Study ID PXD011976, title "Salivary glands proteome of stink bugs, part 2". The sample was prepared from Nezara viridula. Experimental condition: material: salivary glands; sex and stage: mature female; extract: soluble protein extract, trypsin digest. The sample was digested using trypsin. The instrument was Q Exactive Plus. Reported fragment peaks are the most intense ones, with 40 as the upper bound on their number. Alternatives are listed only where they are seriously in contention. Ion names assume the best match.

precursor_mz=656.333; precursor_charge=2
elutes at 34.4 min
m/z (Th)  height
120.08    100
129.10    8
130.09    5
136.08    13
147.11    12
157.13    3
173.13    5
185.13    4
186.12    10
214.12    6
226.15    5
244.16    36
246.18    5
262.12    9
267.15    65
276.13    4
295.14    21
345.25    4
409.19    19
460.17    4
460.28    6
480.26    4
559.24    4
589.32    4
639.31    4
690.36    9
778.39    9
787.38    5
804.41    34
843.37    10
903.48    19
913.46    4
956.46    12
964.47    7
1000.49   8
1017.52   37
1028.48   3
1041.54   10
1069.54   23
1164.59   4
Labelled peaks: 147.11 y1 +K | 246.18 y2 +V | 345.25 y3 +V | 460.28 y4 +D | 589.32 y5 +E | 690.36 y6 +T | 804.41 y7 +N | 903.48 y8 +V | 1017.52 y9 +N | 1164.59 y10 +F | 295.14 b2 +FF | 409.19 b3 +N | 129.10 y1-H2O | 130.09 y1-NH3 | 787.38 y7-NH3 | 1000.49 y9-NH3 | 267.15 a2 | 186.12 internal NV-CO | 214.12 internal NV | 262.12 internal FN | 460.17 internal NTED | 120.08 F immonium
Call: FFNVNTEDVVK (99%)
Mods: none
Formula: C60H90N14O19
Calculated monoisotopic mass: 1310.6507 Da
Share of listed intensity explained: 71%
Precursor neutral mass: 1310.651 Da
Residues the ladder does not order: none